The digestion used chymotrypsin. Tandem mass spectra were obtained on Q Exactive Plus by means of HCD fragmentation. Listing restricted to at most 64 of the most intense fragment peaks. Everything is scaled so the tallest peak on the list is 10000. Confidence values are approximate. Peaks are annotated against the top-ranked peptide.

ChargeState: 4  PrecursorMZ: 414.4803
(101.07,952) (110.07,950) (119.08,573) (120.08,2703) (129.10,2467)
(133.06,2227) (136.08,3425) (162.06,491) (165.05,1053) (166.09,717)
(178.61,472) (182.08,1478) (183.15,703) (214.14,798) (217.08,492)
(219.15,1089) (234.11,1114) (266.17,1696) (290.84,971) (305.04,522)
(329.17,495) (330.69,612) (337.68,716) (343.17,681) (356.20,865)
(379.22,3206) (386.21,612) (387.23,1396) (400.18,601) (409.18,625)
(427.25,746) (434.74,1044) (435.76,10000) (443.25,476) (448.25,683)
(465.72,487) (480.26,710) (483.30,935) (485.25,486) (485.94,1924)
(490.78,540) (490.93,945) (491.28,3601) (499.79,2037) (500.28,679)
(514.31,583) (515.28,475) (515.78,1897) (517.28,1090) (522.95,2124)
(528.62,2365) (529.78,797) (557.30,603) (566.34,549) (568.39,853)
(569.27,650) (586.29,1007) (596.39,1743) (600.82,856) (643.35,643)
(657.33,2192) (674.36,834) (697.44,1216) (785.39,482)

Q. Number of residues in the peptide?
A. 14 residues.

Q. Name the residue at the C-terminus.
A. Leucine or isoleucine [L/I].

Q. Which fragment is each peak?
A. 266.17 y4++ | 330.69 y5++ +E | 387.23 y6++ +L | 435.76 y7++ +P | 290.84 y7+++ | 499.79 y8++ +Q | 557.30 y9++ +D | 600.82 y10++ +S | 485.94 y12+++ +RV | 528.62 y13+++ +Q | 356.20 b3+ +AQR | 178.61 b3++ | 657.33 b6+ +VSD | 329.17 b6++ | 785.39 b7+ +Q | 214.14 y3-NH3++ | 514.31 y4-NH3+ | 643.35 y5-NH3+ | 427.25 y7-NH3++ | 490.78 y8-H2O++ | 491.28 y8-NH3++ | 217.08 internal-ES | 101.07 imm Q

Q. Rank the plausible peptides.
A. AQRVSDQPLESRRL - 0.99

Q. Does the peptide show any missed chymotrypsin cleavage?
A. 1 found, after L9.

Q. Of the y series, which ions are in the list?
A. y4, y5, y6, y7, y8, y9, y10, y12 and y13.

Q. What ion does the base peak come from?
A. The ion observed at m/z 435.76 is y7++. It represents the last 7 residues (PLESRRL), charge 2+.

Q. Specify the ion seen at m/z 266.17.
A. Peak at m/z 266.17, assigned y4++: the last 4 residues (SRRL), charge 2+.